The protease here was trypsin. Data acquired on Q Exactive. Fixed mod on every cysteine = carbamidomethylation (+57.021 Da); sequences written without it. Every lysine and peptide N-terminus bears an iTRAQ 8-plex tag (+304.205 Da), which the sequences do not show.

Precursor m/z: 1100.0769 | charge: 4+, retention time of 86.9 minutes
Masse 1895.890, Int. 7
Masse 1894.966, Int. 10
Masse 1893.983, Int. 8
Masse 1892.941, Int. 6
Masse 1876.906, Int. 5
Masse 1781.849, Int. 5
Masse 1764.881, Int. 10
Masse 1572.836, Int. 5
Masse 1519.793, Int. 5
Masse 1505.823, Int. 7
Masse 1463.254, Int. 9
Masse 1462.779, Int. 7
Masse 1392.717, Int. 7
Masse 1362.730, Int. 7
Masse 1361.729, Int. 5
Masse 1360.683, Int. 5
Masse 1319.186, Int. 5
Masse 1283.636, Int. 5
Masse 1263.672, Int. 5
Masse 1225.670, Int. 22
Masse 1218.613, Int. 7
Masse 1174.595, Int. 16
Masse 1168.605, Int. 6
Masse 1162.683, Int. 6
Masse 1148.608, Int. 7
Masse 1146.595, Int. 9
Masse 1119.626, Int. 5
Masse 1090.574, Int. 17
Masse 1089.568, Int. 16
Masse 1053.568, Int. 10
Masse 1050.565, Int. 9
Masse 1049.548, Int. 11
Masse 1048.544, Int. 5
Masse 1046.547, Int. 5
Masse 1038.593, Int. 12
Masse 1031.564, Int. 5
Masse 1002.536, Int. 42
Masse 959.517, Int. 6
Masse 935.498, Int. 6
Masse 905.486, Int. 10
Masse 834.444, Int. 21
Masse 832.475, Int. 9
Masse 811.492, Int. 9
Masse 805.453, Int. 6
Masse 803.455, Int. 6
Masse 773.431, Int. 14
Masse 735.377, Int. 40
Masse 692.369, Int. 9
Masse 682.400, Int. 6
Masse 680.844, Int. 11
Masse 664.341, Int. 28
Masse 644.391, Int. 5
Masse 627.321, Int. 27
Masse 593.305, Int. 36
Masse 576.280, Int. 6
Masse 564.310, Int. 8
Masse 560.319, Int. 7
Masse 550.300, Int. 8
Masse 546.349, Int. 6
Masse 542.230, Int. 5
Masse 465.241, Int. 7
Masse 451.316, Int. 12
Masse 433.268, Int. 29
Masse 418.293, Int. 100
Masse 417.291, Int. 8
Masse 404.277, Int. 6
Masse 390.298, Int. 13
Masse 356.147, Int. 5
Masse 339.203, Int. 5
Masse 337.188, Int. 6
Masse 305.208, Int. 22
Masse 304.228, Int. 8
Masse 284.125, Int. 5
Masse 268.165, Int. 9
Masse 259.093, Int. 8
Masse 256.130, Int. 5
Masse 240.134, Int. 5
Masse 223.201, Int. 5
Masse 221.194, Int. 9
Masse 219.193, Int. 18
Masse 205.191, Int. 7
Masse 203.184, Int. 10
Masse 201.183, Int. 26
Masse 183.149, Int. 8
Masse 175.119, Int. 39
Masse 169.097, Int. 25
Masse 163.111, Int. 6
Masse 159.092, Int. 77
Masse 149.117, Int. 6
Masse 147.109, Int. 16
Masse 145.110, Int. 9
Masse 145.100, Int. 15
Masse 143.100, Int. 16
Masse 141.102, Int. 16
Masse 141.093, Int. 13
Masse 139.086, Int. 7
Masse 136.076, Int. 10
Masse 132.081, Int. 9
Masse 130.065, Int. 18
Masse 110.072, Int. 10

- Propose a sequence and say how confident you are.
  LPEEWSQWLGGSSWPGYVRPLPPAAIESPAVAAPAYSR 90%

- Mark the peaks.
  136.076 = imm(Y), 141.102 = int. PA-CO, 159.092 = imm(W), 169.097 = int. PA, 175.119 = y(1), 240.134 = int. PAA, 256.130 = int. SPA, 259.093 = int. EE, 268.165 = int. PAV, 337.188 = int. PPAA, 339.203 = int. PAVA, 356.147 = int. PEE, 390.298 = a(1), 418.293 = b(1), 576.280 = y(5)-NH3, 593.305 = y(5), 644.391 = b(3), 664.341 = y(6), 735.377 = y(7), 773.431 = b(4), 834.444 = y(8), 905.486 = y(9), 959.517 = b(5), 1002.536 = y(10), 1046.547 = b(6), 1089.568 = y(11), 1090.574 = y(11) iso1, 1174.595 = b(7), 1218.613 = y(12), 1225.670 = y(24)^2, 1360.683 = b(8), 1893.983 = b(33)-H2O^2
Likely also present: QMQLENVSVALEFLDR [z=2] - 550.300 = y(4), 564.310 = b(2), 692.369 = b(3), 805.453 = b(4), 1048.544 = b(6)